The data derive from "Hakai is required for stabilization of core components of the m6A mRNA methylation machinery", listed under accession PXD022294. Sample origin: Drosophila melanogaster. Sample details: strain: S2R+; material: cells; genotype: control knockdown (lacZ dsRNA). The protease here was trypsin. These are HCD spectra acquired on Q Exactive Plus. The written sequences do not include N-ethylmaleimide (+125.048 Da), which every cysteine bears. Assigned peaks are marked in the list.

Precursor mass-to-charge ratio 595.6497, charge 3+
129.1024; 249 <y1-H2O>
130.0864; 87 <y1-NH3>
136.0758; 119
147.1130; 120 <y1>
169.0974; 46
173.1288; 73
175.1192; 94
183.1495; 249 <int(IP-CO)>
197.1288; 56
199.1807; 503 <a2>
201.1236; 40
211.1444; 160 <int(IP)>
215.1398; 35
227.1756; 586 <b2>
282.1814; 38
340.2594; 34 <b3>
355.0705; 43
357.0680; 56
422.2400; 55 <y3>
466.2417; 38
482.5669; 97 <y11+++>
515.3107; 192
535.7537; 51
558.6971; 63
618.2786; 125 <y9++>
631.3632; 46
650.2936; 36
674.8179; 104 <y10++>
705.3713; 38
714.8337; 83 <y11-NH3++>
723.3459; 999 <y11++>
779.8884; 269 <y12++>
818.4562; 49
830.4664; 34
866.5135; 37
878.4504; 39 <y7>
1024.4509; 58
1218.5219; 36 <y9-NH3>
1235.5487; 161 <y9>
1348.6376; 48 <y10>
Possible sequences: {"ILIPICEANRDFQK": "99%"}
Formula: C80H129N21O23S; Monoisotopic mass: 1783.9291 Da; Error: -1.0 ppm; Bonds covered: 7 of 13; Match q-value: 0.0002; Source protein: LD20667p (Zir, Q9VPI9); Observed mass: 1783.927 Da